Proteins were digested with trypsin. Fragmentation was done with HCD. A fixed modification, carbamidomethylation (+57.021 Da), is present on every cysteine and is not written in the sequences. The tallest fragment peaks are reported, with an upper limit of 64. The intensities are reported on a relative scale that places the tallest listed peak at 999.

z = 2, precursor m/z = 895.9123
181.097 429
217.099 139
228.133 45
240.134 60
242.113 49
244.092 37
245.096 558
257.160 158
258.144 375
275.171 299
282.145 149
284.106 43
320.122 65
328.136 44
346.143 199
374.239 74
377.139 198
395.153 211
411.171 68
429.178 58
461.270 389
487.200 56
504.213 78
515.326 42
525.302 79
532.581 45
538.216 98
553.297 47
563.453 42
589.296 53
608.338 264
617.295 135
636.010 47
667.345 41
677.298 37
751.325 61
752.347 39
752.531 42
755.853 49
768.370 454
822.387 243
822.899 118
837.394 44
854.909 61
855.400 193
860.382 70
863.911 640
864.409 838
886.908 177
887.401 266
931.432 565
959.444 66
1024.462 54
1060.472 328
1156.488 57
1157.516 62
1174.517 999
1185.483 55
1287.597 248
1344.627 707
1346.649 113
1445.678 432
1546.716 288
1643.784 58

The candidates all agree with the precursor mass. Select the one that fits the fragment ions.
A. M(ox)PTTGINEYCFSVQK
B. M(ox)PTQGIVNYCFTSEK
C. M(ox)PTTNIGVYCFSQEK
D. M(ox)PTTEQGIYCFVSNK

Option A: M(ox)PTTGINEYCFSVQK. Count the b and y ions that match: 19 for A, 6 for B, 8 for C and 7 for D.

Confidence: 0.99
Interpreted peaks: 181.097 [b2-CH4SO], 217.099 [a2], 228.133 [int(IN)], 244.092 [int(NE)], 245.096 [b2], 257.160 [y2-H2O], 258.144 [y2-NH3], 275.171 [y2], 282.145 [b3-CH4SO], 328.136 [b3-H2O], 346.143 [b3], 374.239 [y3], 429.178 [b4-H2O], 461.270 [y4], 504.213 [b5], 553.297 [b6-CH4SO], 589.296 [a6], 608.338 [y5], 617.295 [b6], 667.345 [b7-CH4SO], 768.370 [y6], 822.387 [y14 2+], 860.382 [b8], 863.911 [precursor-CH4SO 2+], 864.409 [precursor-CH4SO 2+ iso1], 886.908 [precursor-H2O 2+], 887.401 [precursor-NH3 2+], 931.432 [y7], 959.444 [b9-CH4SO], 1060.472 [y8], 1174.517 [y9], 1287.597 [y10], 1344.627 [y11], 1445.678 [y12], 1546.716 [y13], 1643.784 [y14]